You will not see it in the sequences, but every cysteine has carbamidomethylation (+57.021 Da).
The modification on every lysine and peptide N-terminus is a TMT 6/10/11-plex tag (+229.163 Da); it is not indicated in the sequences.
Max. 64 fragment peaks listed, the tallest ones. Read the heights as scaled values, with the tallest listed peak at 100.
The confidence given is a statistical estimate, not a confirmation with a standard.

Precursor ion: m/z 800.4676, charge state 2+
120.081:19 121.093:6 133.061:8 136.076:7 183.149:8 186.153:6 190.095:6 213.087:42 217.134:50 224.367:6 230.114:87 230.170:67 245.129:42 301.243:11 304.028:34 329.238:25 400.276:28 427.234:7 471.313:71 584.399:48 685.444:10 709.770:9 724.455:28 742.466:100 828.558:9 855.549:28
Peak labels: 133.061 [y1 +N], 230.114 [y2 +P], 329.238 [b1 +V], 400.276 [b2 +A], 471.313 [b3 +A], 584.399 [b4 +L], 685.444 [b5 +T], 742.466 [b6 +G], 855.549 [b7 +L], 213.087 [y2-17], 724.455 [b6-18], 301.243 [a1], 217.134 [int. PF-28], 245.129 [int. PF], 120.081 [imm(F)], 230.170 [whole tag]
Proposed peptide: VAALTGLPFVTAPN
Confidence: 99%
Chemical formula: C72[13C]4H123N16[15N]O20
Mass error: -1.8 ppm
Share of listed intensity explained: 87%
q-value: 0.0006
Organism: Mus musculus

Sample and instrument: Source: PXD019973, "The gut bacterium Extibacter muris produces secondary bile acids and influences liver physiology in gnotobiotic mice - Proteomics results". The specimen is from Mus musculus. Sample details: material: liver. Enzyme: trypsin. The spectra were recorded on Q Exactive HF.